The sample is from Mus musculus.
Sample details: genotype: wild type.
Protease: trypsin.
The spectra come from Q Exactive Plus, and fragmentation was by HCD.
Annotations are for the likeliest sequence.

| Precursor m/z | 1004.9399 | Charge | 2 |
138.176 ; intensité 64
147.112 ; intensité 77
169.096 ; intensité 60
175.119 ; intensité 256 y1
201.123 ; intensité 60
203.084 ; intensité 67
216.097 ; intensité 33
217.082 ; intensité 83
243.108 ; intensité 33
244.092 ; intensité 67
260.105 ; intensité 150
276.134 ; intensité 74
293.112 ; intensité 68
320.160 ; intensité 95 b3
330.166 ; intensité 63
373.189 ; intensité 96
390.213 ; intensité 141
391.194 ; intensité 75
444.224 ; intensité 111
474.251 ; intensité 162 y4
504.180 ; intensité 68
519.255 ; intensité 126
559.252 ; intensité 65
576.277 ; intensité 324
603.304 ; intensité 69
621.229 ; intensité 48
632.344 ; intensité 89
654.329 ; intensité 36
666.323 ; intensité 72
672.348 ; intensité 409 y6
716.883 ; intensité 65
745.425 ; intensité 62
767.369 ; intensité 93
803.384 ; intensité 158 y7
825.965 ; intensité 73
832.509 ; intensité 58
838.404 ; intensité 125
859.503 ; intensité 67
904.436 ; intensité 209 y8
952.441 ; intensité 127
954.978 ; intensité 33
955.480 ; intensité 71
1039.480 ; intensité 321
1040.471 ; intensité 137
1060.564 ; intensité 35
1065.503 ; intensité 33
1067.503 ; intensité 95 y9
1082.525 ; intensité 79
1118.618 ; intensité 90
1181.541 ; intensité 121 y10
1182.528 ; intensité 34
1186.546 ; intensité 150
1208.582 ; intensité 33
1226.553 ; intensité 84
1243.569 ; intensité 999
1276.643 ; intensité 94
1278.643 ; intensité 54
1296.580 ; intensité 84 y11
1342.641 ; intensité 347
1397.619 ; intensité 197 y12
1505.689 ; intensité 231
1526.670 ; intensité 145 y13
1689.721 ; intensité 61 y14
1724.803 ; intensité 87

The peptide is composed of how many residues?
The peptide has 17 residues.

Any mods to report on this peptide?
No, none.

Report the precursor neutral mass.
Subtract 1.00728 from the m/z and multiply the result by 2: 2007.865 Da.

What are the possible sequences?
VGYYETDNYTMPTPAMR, probability 99%

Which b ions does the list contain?
b3.

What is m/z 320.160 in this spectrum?
The m/z 320.160 peak is b3, meaning the first 3 residues (VGY), charge 1+.

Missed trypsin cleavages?
None present.